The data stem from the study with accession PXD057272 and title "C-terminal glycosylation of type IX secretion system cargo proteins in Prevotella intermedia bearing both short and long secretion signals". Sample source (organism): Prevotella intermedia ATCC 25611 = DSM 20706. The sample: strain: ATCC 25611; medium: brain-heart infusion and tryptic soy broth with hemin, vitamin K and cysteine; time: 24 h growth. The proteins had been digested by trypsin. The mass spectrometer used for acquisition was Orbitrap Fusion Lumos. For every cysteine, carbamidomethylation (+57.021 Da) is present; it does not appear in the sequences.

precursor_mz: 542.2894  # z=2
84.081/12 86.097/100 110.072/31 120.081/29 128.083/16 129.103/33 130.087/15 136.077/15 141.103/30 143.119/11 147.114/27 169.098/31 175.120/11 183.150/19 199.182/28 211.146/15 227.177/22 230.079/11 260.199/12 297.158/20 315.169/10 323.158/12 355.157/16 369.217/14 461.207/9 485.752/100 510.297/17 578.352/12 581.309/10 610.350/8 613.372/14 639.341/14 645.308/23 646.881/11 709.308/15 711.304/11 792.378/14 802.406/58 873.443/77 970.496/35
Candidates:
#1 LPAYESYIK, confident
Chemical formula: C52H78N10O15; Theoretical neutral mass: 1082.5648 Da; Mass error: -0.5 ppm; Matched intensity: 65%; Backbone bonds with an ion: 7 of 8; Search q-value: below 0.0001; Observed mass: 1082.564 Da
Fragment annotation:
y1+	147.114
y2+	260.199
y4+	510.297
y5+	639.341
y6+	802.406
y7+	873.443
y8+	970.496
y8++	485.752
b2+	211.146
y1-H2O+	129.103
y1-NH3+	130.087
a2+	183.150
int. PA-CO	141.103
int. PA	169.098
int. PAYE	461.207
int. PAYESY	711.304
imm K-NH3	84.081
imm L/I	86.097
imm Y	136.077